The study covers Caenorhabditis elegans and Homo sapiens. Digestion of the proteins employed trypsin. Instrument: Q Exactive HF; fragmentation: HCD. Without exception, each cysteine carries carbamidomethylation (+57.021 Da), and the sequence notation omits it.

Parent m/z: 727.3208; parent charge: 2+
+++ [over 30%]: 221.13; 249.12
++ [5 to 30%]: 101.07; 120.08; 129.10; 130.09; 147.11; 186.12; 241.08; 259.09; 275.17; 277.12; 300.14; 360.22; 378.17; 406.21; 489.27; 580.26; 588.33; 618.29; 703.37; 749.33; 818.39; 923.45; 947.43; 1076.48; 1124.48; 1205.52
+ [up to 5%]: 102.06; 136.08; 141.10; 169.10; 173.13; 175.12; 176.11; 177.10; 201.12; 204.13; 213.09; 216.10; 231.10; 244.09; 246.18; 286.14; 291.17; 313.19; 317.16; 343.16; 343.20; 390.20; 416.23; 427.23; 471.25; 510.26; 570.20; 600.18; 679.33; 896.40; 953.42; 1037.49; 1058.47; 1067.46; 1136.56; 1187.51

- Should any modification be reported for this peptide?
  No, there is none to report.

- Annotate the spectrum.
  imm E at 102.06, imm F at 120.08, y1-H2O at 129.10, y1-NH3 at 130.09, y1 at 147.11, int. EN-CO at 216.10, a2 at 221.13, int. EE-H2O at 241.08, int. EN at 244.09, y2 at 246.18, b2 at 249.12, int. EE at 259.09, int. FE at 277.12, int. VEN at 343.16, y3-NH3 at 343.20, y3 at 360.22, b3 at 378.17, y4-H2O at 471.25, y4 at 489.27, y5 at 588.33, y6 at 703.37, y7 at 818.39, y8 at 947.43, y9-H2O at 1058.47, y9 at 1076.48, y10-H2O at 1187.51, y10 at 1205.52

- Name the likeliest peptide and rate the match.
  TFEEEDDVENVK (firm, 99%)

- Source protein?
  EF-hand domain-containing protein (CELE_W09G12.7, O45198, Caenorhabditis elegans), residues 95 to 106.

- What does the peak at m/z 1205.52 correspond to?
  For m/z 1205.52, the assignment is y10: the last 10 residues (EEEDDVENVK), charge 1+.